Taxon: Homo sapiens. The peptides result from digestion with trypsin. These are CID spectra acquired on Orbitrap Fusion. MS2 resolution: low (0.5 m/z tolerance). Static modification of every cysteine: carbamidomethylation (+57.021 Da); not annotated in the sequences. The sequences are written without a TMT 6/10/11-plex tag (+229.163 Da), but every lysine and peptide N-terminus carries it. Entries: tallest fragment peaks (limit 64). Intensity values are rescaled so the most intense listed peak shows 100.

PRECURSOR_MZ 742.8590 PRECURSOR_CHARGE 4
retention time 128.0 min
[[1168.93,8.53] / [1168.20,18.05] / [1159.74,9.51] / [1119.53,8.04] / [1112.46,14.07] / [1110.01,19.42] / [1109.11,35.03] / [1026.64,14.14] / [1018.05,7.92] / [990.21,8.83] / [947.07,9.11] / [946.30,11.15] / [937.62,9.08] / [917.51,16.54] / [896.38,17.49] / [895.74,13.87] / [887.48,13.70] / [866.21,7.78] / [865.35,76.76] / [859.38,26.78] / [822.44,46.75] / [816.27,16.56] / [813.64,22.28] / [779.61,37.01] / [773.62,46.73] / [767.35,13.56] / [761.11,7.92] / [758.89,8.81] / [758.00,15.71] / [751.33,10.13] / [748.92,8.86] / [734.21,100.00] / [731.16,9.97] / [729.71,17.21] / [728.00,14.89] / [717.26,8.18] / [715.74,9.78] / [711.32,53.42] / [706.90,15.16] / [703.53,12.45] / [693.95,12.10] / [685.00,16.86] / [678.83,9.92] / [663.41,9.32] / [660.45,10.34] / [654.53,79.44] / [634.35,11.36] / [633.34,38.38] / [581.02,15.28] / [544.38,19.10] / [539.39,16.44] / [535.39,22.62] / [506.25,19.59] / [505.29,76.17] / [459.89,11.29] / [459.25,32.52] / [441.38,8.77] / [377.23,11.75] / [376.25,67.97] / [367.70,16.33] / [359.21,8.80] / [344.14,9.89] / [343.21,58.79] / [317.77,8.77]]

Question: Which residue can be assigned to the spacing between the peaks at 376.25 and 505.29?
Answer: The spacing of 129.04 matches glutamate (E), whose residue mass is 129.04.

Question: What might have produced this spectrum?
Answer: LPPPPGECTFEQDECTFTQEK
Match probability: 99%

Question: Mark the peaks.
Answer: b1 at 343.21, y1-NH3 at 359.21, y4++ at 367.70, y1 at 376.25, y1 isotope at 377.23, y5++ at 441.38, b7++ at 459.25, y2 at 505.29, y2 isotope at 506.25, y3 at 633.34, b10-H2O++ at 654.53, b10++ at 663.41, y9++ at 693.95, b11++ at 728.00, y4 at 734.21, y10++ at 758.00, y11++ at 822.44, y12++ at 896.38, b7 at 917.51, y14++ at 1026.64, b17-H2O++ at 1109.11, y16++ at 1119.53, y17++ at 1168.20